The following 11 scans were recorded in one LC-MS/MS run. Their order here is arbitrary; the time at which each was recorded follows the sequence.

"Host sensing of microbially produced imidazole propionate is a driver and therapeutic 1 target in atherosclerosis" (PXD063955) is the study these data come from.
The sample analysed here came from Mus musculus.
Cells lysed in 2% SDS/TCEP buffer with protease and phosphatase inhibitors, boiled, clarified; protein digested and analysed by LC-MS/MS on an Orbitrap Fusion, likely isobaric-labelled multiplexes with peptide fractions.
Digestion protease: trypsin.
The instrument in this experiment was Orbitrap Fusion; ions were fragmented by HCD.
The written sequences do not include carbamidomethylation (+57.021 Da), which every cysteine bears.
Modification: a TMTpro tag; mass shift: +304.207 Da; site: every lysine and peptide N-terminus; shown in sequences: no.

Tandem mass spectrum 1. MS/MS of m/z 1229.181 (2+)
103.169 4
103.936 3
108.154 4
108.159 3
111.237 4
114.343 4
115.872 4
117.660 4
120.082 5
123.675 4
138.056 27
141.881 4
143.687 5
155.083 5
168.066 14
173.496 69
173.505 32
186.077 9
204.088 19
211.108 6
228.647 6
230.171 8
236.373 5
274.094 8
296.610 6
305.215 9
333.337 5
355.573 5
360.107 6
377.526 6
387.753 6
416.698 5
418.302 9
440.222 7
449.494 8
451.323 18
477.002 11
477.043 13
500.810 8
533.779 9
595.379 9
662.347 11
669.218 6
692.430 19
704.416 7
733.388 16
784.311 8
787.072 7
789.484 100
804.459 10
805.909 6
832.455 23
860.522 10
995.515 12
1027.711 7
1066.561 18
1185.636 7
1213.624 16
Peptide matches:
- ENNAVYAFLGLTAPPGSK 99%
Identified fragments:
  451.32 y1
  595.38 y3
  692.43 y4
  789.48 y5
  860.52 y6
  662.35 b3
  733.39 b4
  832.46 b5
  995.52 b6
  1066.56 b7
  1213.62 b8
  804.46 y13-18(2+)
  1185.64 a8
  120.08 imm. F
  305.22 tag ion
RT: 280.8 min

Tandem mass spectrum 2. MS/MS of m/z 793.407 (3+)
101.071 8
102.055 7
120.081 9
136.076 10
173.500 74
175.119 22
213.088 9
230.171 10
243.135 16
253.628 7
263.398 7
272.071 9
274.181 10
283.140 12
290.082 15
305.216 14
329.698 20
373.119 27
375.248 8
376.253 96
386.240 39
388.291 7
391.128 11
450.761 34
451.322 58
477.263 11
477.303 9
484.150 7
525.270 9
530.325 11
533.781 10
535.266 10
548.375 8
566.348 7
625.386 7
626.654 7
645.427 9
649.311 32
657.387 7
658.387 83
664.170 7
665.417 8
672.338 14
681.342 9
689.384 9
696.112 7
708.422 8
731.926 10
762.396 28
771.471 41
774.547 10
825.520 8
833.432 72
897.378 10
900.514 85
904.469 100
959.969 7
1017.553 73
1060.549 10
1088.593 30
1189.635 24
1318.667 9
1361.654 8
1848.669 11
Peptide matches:
- APGQLECETAIAALNSCLR 99%
Identified fragments:
  175.12 y1
  535.27 y4
  649.31 y5
  762.40 y6
  833.43 y7
  904.47 y8
  1017.55 y9
  1088.59 y10
  1189.64 y11
  376.25 b1
  530.33 b3
  658.39 b4
  771.47 b5
  900.51 b6
  1060.55 b7
  243.14 int(LE)
  272.07 int(EC-18)
  283.14 int(PGQ)
  290.08 int(EC)
  373.12 int(CET-18)
  391.13 int(CET)
  525.27 int(PGQLE)
  101.07 imm. Q
  102.06 imm. E
  305.22 tag ion
RT: 218.1 min

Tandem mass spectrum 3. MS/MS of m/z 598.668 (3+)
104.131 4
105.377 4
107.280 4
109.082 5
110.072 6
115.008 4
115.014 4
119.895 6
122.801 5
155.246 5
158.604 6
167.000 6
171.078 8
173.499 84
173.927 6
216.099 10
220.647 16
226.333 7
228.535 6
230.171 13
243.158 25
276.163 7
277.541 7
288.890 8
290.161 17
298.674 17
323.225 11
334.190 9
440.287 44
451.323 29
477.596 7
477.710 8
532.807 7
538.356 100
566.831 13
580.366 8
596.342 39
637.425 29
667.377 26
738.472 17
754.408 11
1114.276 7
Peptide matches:
- YQASTSNTVSK 99%
Identified fragments:
  451.32 y1
  538.36 y2
  637.43 y3
  738.47 y4
  596.34 b2
  667.38 b3
  754.41 b4
  440.29 a1
  216.10 int(NT)
RT: 23.5 min

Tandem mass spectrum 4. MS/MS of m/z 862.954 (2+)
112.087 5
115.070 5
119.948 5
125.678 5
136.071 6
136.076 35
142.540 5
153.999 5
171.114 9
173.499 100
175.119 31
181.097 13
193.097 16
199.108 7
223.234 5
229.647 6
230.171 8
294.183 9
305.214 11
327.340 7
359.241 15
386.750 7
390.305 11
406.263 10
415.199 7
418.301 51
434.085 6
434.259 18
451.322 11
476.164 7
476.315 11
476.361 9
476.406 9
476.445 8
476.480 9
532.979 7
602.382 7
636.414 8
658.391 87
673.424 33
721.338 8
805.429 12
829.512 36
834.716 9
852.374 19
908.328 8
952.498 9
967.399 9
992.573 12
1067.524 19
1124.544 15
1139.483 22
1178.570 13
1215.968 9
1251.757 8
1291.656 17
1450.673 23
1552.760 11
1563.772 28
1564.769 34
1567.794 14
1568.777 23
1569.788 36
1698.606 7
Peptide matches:
- EIEEFDGLEALR 99%
Identified fragments:
  175.12 y1
  359.24 y3
  658.39 y6
  1178.57 y10
  1291.66 y11
  434.26 b1
  805.43 b4
  952.50 b5
  1067.52 b6
  1124.54 b7
  406.26 a1
  112.09 imm. R-17
  305.21 tag ion
RT: 211.3 min

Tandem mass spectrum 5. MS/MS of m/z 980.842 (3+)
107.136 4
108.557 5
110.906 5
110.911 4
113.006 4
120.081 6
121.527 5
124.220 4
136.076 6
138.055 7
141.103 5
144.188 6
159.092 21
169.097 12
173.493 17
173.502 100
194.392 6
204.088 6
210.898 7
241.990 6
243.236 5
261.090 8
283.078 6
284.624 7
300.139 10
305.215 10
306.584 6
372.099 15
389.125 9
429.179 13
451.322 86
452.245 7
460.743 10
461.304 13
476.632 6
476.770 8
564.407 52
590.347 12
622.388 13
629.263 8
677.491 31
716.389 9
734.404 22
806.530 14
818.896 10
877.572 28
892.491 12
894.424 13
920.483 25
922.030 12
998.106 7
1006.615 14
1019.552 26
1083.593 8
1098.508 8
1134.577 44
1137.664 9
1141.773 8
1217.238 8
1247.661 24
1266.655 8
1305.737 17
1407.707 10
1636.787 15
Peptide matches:
- GVEGSWVDICNNPAMEAEILK 99%
Identified fragments:
  451.32 y1
  564.41 y2
  677.49 y3
  806.53 y4
  877.57 y5
  1006.62 y6
  1137.66 y7
  1305.74 y9
  461.30 b2
  590.35 b3
  734.40 b5
  920.48 b6
  1019.55 b7
  1134.58 b8
  1247.66 b9
  1407.71 b10
  716.39 b5-18
  892.49 a6
  141.10 int(PA-28)
  169.10 int(PA)
  261.09 int(ME)
  300.14 int(PAM)
  389.13 int(CNN)
  429.18 int(PAME)
  629.26 int(PAMEAE)
  159.09 imm. W
  305.22 tag ion
RT: 281.7 min

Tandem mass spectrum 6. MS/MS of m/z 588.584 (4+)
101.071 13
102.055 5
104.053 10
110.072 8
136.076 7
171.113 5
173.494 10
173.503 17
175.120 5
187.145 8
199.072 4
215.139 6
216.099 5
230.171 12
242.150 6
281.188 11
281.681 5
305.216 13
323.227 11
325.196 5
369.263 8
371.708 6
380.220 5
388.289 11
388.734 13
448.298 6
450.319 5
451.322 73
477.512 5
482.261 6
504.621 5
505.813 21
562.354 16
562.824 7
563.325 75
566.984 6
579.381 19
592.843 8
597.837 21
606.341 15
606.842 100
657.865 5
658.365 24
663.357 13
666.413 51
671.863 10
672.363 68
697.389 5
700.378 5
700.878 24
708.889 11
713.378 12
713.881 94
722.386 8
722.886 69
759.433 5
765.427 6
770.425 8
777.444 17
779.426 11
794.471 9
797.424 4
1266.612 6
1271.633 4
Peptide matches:
- KGTDDSMTLQSQK 99%
Identified fragments:
  451.32 y1
  579.38 y2
  666.41 y3
  794.47 y4
  369.26 b1(2+)
  448.30 b3(2+)
  505.81 b4(2+)
  563.33 b5(2+)
  606.84 b6(2+)
  672.36 b7(2+)
  722.89 b8(2+)
  779.43 b9(2+)
  562.35 y2-17
  281.68 y2-17(2+)
  325.20 y3-17(2+)
  777.44 y4-17
  388.73 y4-18(2+)
  597.84 b6-18(2+)
  663.36 b7-18(2+)
  713.88 b8-18(2+)
  770.43 b9-18(2+)
  187.15 int(TL-28)
  215.14 int(TL)
  216.10 int(QS)
  242.15 int(LQ)
  101.07 imm. Q
  104.05 imm. M
  305.22 tag ion
RT: 67.1 min

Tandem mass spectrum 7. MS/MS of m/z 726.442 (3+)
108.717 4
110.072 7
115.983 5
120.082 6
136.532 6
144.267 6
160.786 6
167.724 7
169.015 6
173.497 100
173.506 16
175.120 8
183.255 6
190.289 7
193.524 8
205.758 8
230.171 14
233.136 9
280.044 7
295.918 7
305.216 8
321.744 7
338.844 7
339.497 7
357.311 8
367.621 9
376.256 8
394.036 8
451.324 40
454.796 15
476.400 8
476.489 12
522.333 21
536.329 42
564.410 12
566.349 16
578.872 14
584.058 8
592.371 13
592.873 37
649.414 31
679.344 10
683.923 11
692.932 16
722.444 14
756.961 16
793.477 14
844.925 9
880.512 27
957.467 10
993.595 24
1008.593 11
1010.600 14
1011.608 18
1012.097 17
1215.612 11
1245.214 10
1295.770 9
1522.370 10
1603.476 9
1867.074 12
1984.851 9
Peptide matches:
- KGNYILSAGVDK 99%
Identified fragments:
  451.32 y1
  566.35 y2
  722.44 y4
  793.48 y5
  880.51 y6
  993.60 y7
  454.80 b3(2+)
  536.33 b4(2+)
  592.87 b5(2+)
  649.41 b6(2+)
  692.93 b7(2+)
  756.96 b9(2+)
  683.92 b7-18(2+)
  305.22 tag ion
RT: 113.1 min

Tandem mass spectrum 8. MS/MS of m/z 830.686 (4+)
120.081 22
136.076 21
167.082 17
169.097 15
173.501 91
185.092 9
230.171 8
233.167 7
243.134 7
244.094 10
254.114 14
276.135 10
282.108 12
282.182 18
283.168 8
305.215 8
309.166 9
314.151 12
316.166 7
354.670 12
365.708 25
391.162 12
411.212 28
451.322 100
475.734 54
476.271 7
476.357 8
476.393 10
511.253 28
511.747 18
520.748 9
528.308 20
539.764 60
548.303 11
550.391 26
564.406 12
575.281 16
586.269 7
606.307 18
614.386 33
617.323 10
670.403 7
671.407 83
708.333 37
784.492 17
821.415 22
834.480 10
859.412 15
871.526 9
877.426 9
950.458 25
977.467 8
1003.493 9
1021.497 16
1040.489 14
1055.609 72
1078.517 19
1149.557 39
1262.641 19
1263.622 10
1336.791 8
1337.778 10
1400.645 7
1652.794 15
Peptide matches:
- NECLEAGALFQDPSFPALPSSLGYK 99%
Identified fragments:
  451.32 y1
  614.39 y2
  671.41 y3
  784.49 y4
  871.53 y5
  1055.61 y7
  528.31 y7(2+)
  1336.79 y10
  834.48 y13(2+)
  548.30 b2
  708.33 b3
  821.42 b4
  950.46 b5
  1021.50 b6
  1078.52 b7
  1149.56 b8
  1262.64 b9
  1652.79 b12
  1003.49 b6-18
  167.08 int(PS-18)
  169.10 int(PA)
  185.09 int(PS)
  243.13 int(LE)
  244.09 int(QD)
  276.14 int(FQ)
  282.18 int(PAL)
  316.17 int(FPA)
  391.16 int(FQD)
  120.08 imm. F
  136.08 imm. Y
  305.22 tag ion
RT: 310.7 min

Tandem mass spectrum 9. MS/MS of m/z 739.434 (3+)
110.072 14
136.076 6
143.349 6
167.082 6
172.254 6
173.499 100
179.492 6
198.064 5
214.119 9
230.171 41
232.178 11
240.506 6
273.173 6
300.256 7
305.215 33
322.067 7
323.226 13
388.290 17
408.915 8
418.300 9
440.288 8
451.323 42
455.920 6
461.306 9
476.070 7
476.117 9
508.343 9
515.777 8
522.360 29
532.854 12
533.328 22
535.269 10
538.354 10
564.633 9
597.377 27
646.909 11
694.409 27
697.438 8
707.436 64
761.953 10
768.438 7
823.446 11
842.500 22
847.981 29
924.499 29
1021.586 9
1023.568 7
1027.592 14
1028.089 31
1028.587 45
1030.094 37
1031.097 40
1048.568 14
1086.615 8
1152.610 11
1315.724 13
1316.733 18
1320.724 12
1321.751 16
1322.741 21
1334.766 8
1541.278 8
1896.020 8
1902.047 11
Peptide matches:
- IDKVEVTEGDAK 99%
Identified fragments:
  451.32 y1
  522.36 y2
  694.41 y4
  823.45 y5
  924.50 y6
  1023.57 y7
  1152.61 y8
  842.50 y10(2+)
  418.30 b1
  533.33 b2
  532.85 b4(2+)
  597.38 b5(2+)
  646.91 b6(2+)
  697.44 b7(2+)
  761.95 b8(2+)
  847.98 b10(2+)
  305.22 tag ion
RT: 103.0 min

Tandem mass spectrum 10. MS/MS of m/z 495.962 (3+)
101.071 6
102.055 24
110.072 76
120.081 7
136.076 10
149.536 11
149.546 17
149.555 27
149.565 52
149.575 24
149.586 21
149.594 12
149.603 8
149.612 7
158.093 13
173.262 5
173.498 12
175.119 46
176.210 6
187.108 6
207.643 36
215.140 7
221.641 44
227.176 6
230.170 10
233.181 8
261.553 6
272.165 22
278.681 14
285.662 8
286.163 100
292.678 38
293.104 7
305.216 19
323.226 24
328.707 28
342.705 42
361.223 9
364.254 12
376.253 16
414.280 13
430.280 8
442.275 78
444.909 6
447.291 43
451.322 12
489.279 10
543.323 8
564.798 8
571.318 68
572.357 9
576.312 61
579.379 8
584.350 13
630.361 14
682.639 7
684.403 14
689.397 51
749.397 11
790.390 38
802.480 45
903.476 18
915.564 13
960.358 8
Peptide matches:
- HEILLSQSVR 99%
Identified fragments:
  175.12 y1
  361.22 y3
  489.28 y4
  576.31 y5
  689.40 y6
  802.48 y7
  915.56 y8
  442.28 b1
  221.64 b1(2+)
  571.32 b2
  286.16 b2(2+)
  684.40 b3
  342.71 b3(2+)
  158.09 y1-17
  414.28 a1
  543.32 a2
  187.11 int(SV)
  227.18 int(IL)
  101.07 imm. Q
  102.06 imm. E
  110.07 imm. H
  305.22 tag ion
Looks chimeric with: AAHLCAEAALR, 3+, precursor 496.28. Ions: y4 430.28, b2 447.29, b3 584.35, y6 630.36, y7 790.39, y8 903.48
RT: 53.4 min

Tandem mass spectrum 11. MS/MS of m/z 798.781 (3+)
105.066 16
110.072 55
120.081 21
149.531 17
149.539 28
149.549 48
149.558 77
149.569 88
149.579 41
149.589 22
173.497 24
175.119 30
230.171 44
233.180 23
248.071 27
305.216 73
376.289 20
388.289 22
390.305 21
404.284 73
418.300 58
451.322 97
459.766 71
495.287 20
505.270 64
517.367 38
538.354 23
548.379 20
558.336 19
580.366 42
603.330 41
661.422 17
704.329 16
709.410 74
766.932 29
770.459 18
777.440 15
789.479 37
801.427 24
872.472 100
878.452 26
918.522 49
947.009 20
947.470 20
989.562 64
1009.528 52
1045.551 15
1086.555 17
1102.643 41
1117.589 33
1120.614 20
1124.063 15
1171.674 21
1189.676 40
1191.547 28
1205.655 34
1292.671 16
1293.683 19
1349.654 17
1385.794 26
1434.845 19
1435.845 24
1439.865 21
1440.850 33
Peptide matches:
- VLGSQEALSPVHYEEK 90%
Identified fragments:
  451.32 y1
  580.37 y2
  709.41 y3
  872.47 y4
  1009.53 y5
  505.27 y5(2+)
  1205.66 y7
  603.33 y7(2+)
  1292.67 y8
  404.28 b1
  517.37 b2
  661.42 b4
  789.48 b5
  918.52 b6
  989.56 b7
  1102.64 b8
  1189.68 b9
  1385.79 b11
  1171.67 b9-18
  376.29 a1
  110.07 imm. H
  305.22 tag ion
  1293.68 y8 13C
RT: 130.2 min